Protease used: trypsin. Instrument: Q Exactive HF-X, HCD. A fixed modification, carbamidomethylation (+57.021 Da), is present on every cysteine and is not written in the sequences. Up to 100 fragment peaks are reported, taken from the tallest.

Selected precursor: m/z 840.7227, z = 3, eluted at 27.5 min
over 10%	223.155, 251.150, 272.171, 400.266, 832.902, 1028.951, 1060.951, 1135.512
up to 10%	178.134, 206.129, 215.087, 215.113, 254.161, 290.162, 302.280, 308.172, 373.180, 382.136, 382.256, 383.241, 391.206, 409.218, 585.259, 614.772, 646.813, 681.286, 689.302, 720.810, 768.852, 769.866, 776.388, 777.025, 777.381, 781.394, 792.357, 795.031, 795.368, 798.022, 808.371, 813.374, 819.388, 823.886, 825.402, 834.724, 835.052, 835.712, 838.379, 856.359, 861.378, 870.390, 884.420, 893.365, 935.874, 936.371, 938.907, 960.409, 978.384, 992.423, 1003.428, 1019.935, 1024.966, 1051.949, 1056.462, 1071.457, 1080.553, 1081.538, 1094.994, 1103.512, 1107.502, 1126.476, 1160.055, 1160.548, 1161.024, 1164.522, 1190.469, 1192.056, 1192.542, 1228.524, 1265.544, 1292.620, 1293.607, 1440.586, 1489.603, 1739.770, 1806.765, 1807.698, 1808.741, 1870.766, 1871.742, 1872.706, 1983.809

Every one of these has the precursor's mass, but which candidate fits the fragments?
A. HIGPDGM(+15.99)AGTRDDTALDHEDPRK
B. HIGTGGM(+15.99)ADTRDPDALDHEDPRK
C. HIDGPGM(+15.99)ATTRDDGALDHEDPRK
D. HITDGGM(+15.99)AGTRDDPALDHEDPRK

Candidate B. The matched b and y ions number 14 for A, 22 for B, 13 for C and 19 for D.

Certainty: confident, 99%
Fragment ions: 400.266 -> y3+, 1060.951 -> b20++, 223.155 -> a2+, 251.150 -> b2+, 1135.512 -> y21++, 832.902 -> y14++, 819.388 -> parent-CH4SO+++, 781.394 -> y6+, 856.359 -> b9+, 1103.512 -> y21-CH4SO++, 870.390 -> b17++, 835.052 -> parent-NH3+++, 1292.620 -> y11+, 254.161 -> int PR, 1051.949 -> b20-H2O++, 614.772 -> b12++, 1080.553 -> y9+, 382.136 -> int DHE, 720.810 -> b14++, 1160.548 -> y22-CH4SO++ isotope, 1192.056 -> y22++, 646.813 -> y11++, 834.724 -> parent-H2O+++, 1228.524 -> b12+, 795.368 -> y22+++ isotope, 382.256 -> y3-H2O+, 383.241 -> y3-NH3+, 1056.462 -> y19++, 290.162 -> b3-H2O+, 391.206 -> y6++, 1739.770 -> b17+, 1160.055 -> y22-CH4SO++, 308.172 -> b3+, 795.031 -> y22+++, 409.218 -> b4+, 1003.428 -> b19++, 373.180 -> int DTR, 861.378 -> b17-H2O++, 823.886 -> y14-H2O++, 938.907 -> b18++